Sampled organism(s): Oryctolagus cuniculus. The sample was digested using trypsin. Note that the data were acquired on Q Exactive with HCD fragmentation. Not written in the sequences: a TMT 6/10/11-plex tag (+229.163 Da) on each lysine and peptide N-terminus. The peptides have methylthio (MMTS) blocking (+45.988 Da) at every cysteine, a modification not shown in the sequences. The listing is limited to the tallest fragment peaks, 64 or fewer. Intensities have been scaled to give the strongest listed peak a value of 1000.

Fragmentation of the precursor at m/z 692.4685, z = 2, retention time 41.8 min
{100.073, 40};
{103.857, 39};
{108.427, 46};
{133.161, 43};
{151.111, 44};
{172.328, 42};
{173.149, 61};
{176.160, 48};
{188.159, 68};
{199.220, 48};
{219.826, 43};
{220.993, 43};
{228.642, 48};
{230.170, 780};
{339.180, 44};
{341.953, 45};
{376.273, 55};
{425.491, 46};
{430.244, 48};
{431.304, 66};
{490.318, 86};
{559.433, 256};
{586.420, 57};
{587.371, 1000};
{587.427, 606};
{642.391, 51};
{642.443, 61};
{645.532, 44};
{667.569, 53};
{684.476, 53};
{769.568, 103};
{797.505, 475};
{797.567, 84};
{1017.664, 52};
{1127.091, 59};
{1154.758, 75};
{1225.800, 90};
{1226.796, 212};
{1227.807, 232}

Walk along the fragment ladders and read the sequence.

From precursor m/z 692.4685 and charge 2+, the neutral mass comes to 1382.922 Da.

Starting from water plus a proton (19.018), the y series reads from the C-terminus:
y1 376.273: +357.255 = K(+229.16)
y ion 490.318: +114.045 = a mass that would fit N, or G + G
y ion 587.371: +97.053 = P
y ion 797.505: +210.134 = perhaps L/I + P (order unknown)
Delta mass, final y ion to intact peptide (MH+): 586.42 = K(+229.16) with the terminal +229.16

b series from the N-terminal end, starting value H+ (1.007):
b1 587.427: +586.420 = K(+229.16) with the terminal +229.16
b2 684.476: +97.049 = P
b3 797.567: +113.091 = L/I

The steps fix KPLP[114.045]K, where a mass stands for residues that they leave open. Each L may be isoleucine.

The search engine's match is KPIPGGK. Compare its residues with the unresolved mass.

GG accounts for the 114.045 gap (calc. 114.043).
Peptide mass: 1382.922 Da (calculated).

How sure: good
What each peak is: 587.371 -> y4; 230.170 -> intact tag; 587.427 -> b1; 797.505 -> y6; 559.433 -> a1; 769.568 -> a3; 490.318 -> y3; 797.567 -> b3; 376.273 -> y1; 684.476 -> b2